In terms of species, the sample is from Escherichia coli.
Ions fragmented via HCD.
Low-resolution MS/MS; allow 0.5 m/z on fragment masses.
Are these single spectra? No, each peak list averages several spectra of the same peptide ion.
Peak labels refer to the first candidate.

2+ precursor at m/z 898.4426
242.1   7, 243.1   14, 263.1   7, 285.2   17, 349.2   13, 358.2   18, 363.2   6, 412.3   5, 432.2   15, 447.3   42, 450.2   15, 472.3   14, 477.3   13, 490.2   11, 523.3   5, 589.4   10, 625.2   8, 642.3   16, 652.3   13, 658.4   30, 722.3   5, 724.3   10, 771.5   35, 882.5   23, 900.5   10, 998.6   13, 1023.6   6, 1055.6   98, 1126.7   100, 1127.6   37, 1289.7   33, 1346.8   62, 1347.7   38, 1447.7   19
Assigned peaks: y6 (771.5), y8 +VQ (998.6), y9 +G (1055.6), y10 +A (1126.7), y11 +Y (1289.7), y12 +G (1346.8), y13 +T (1447.7), b3 +SM[Oxidation]N (349.2), b4 +T (450.2), y7-NH3 (882.5), b4-H2O (432.2), b5-NH3 (490.2), b6-H2O (652.3), b7-NH3 (724.3), a6 (642.3), y10 isotope (1127.6), y12 isotope (1347.7)
Peptide matches:
  SM[Oxidation]NTGYAGVQNPL[Label:13C(6)]FFK, probable
PTMs: oxidation on M2 and a heavy SILAC label on L13 | Formula: C75[13C]6H120N20O24S | Theoretical neutral mass: 1794.8706 Da | Matched intensity: 72% | Cleavages seen: 7 of 15 | Taxon: Escherichia coli